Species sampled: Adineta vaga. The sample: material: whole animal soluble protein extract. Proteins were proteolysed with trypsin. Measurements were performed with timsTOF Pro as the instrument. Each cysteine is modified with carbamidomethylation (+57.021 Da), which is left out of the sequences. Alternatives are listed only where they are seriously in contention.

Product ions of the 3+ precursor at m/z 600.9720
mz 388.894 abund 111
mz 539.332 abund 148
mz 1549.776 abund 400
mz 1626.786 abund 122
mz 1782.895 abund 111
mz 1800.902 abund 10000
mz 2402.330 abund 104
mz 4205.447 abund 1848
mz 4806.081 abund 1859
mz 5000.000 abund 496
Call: SFGTEDRPTDRPVPAR
Confidence: low, 60%
Other candidates: something else (low, 40%)
Assignments:
539.332  y5
1549.776  y14-NH3
1626.786  b15
1800.902  parent